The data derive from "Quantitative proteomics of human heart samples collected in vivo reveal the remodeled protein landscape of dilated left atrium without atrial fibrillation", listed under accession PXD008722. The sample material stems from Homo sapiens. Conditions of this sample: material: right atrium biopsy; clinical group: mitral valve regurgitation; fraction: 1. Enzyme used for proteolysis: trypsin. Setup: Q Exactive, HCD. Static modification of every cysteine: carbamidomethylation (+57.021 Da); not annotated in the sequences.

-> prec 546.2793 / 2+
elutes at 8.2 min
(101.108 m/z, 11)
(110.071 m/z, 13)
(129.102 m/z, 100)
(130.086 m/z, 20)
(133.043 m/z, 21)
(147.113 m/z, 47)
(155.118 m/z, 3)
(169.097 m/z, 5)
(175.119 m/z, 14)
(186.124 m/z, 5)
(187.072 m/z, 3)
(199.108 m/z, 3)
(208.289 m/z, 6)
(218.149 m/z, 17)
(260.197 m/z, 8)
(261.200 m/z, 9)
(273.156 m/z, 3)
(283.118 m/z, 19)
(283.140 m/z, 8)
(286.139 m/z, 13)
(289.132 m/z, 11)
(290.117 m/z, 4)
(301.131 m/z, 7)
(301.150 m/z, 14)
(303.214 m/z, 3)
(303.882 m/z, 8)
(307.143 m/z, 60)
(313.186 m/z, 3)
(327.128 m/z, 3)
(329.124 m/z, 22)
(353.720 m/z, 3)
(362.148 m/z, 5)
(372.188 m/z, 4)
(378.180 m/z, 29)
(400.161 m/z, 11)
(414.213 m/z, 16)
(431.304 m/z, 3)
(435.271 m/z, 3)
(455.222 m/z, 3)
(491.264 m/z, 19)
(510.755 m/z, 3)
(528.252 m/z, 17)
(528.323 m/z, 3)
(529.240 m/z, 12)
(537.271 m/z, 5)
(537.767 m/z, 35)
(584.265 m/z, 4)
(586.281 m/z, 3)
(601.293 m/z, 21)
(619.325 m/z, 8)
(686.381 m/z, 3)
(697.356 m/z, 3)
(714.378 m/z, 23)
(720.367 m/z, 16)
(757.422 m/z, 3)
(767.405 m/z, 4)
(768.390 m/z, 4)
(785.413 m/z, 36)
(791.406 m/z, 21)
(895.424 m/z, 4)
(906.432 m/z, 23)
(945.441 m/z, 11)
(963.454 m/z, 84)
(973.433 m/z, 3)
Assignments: 101.108: a1 | 129.102: y1-H2O | 130.086: y1-NH3 | 133.043: imm. C(cam) | 147.113: y1 | 169.097: b2-NH3 | 186.124: b2 | 187.072: internal DA | 273.156: a3 | 283.140: b3-H2O | 289.132: y2-H2O | 290.117: y2-NH3 | 301.150: b3 | 307.143: y2 | 313.186: internal QLA | 372.188: b4 | 378.180: y3 | 455.222: b5-H2O | 491.264: y4 | 537.271: parent-H2O++ | 537.767: parent-NH3++ | 584.265: b6-NH3 | 601.293: b6 | 619.325: y5 | 686.381: a7 | 697.356: b7-NH3 | 714.378: b7 | 720.367: y6 | 757.422: a8 | 767.405: b8-H2O | 768.390: b8-NH3 | 785.413: b8 | 791.406: y7 | 906.432: y8 | 945.441: b9 | 963.454: y9
Top hit: KGDATQLACK
How sure: confident
Other possibilities: nothing close
Mods: only the fixed ones | Theoretical neutral mass: 1090.5441 Da | Error: -0.0 ppm | Bonds covered: 9 of 9 | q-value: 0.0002 | Species: Homo sapiens | Measured neutral mass: 1090.544 Da